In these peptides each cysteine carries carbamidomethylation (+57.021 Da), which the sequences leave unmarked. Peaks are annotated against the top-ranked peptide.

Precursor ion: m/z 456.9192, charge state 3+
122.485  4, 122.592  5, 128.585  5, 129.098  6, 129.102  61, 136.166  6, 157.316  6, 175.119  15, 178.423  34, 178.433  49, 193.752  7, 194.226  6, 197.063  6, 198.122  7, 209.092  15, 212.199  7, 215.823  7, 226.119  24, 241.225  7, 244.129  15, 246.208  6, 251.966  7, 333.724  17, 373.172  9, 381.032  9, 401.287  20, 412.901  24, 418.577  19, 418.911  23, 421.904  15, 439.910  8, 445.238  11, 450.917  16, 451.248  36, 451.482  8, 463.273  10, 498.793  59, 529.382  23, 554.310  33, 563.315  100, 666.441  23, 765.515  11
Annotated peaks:
  175.119 y1 +R
  401.287 y3 +IL
  529.382 y4 +K
  666.441 y5 +H
  333.724 y5^2+
  765.515 y6 +V
  463.273 y7^2+ +C
  498.793 y8^2+ +A
  563.315 y9^2+ +E
  418.577 y10^3+ +K
  244.129 b2 +DK
  373.172 b3 +E
  554.310 y9-H2O^2+
  226.119 b2-H2O
  450.917 precursor-H2O^3+
  451.248 precursor-NH3^3+
  418.911 y10^3+ 13C
Interpretation: DKEACVHKILR
Probability: 99%
Also possible: none
Modifications: only the fixed ones
Calculated monoisotopic mass: 1367.7344 Da
Matched intensity: 58%
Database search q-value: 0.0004
Species: Homo sapiens
Precursor neutral mass: 1367.736 Da
Order not shown by the fragments: none

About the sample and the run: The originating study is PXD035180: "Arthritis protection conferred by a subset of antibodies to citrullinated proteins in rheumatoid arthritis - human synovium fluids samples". The sample under study is from Homo sapiens. Immunoprecipitated proteins in 2 M urea, reduced with DTT, alkylated with iodoacetamide, digested with LysC then trypsin, C18 desalted. Label-free nanoLC 80 min gradient on Orbitrap Fusion Lumos. Experimental condition: material: synovial fluid, immunoprecipitated; clinical group: rheumatoid arthritis. For digestion, trypsin was used. Fragmentation was carried out by HCD, with Orbitrap Fusion Lumos as the instrument.